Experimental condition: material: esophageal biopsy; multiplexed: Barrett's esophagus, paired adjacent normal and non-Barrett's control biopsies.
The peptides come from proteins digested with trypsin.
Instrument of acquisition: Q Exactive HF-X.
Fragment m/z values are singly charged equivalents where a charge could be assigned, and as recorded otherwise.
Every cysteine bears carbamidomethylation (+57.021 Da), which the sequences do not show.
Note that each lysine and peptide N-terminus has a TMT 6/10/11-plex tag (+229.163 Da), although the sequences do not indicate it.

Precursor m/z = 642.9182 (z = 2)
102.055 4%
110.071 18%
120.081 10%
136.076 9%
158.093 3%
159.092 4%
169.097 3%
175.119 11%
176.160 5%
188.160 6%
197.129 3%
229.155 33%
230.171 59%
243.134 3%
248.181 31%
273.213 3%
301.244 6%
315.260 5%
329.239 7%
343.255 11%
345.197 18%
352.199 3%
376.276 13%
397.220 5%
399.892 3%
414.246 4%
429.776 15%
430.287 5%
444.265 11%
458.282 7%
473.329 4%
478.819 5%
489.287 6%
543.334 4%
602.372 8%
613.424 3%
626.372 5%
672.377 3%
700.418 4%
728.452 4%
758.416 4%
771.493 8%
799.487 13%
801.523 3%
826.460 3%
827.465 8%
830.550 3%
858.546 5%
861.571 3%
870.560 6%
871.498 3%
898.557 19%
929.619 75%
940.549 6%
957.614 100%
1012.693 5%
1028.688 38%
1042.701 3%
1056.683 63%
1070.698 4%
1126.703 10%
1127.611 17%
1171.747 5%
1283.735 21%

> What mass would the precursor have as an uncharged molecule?
It comes to 1283.822 Da, via (m/z − 1.00728) × 2.

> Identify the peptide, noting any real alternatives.
VDKGVVPL
Conf.: 0.95

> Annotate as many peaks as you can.
957.614 = b5, 929.619 = a5, 1056.683 = b6, 230.171 = whole tag, 1028.688 = a6, 229.155 = y2, 429.776 = b4^2+, 444.265 = b2, 329.239 = b1, 301.244 = a1, 858.546 = b4, 830.550 = a4, 801.523 = b3, 613.424 = KGVV internal

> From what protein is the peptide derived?
Fructose-bisphosphate aldolase C (ALDOC, P09972), residues 109 to 116 (not unique: other genes encoding it, 1).